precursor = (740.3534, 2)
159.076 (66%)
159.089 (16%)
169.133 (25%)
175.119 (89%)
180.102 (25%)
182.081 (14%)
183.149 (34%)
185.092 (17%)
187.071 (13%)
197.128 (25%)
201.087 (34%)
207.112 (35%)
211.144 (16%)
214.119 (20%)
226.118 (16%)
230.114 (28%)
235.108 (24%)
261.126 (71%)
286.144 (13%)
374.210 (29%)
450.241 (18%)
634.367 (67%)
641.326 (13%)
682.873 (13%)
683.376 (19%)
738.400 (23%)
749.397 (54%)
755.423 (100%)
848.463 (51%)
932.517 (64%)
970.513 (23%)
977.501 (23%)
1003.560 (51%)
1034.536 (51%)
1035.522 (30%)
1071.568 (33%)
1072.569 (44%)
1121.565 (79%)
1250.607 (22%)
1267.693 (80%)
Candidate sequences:
1) SAAESGEVDALFQR - 90%
PTMs: none; Calculated mass: 1478.7001 Da; Intensity explained: 37%; Source protein: BRO domain-containing protein 1 (MMYC01_205249, A0A175W0A9); Taxon: Madurella mycetomatis
Peaks accounted for: 175.119 -> y1+, 450.241 -> y3+, 634.367 -> y5+, 749.397 -> y6+, 848.463 -> y7+, 977.501 -> y8+, 1034.536 -> y9+, 1121.565 -> y10+, 1250.607 -> y11+, 159.076 -> b2+, 230.114 -> b3+

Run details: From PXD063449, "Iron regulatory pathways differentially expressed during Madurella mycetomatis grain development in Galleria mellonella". The sample was prepared from Madurella mycetomatis. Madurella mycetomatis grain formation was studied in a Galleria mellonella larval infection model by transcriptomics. Conditions of this sample: strain: MM55; material: mycelia; treatment: iron limitation; time: 7 days; medium: iron-deplete yeast nitrogen base with glucose and glutamine, pH 6.5; extract: SDS lysate, FASP tryptic digest. Proteins were digested with trypsin. Mass spectrometer: Q Exactive. Fragmentation method: HCD.